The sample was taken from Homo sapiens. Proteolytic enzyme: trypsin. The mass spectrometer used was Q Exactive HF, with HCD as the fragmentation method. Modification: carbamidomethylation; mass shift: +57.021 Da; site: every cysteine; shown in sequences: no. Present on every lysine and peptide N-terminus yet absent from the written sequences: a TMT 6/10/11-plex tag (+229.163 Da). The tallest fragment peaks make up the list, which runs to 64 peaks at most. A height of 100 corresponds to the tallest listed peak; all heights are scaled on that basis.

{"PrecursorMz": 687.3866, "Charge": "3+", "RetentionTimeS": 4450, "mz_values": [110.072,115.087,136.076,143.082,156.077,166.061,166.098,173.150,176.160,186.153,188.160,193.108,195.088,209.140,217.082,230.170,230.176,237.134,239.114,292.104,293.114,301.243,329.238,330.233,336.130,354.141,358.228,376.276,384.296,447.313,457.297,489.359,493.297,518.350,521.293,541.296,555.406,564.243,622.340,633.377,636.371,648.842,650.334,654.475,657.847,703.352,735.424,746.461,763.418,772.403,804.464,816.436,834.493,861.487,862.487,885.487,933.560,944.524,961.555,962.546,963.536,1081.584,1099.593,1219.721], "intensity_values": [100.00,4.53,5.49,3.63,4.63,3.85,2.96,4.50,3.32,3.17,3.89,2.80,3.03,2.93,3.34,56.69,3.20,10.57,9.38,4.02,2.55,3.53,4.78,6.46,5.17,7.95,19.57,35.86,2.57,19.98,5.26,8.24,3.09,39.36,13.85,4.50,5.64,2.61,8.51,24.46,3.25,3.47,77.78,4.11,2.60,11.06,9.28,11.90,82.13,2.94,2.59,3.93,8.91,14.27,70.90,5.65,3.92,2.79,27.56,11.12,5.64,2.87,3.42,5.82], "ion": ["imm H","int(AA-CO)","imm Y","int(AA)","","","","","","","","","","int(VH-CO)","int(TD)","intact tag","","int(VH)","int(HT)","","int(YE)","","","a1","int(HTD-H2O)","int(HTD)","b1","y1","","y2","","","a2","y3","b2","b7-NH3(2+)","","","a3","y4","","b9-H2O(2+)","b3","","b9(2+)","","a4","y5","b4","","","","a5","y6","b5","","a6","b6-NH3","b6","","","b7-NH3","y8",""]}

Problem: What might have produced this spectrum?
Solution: QYELVVHTDIDAAK (prob. 0.99)

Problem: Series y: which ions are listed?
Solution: y1, y2, y3, y4, y5, y6 and y8.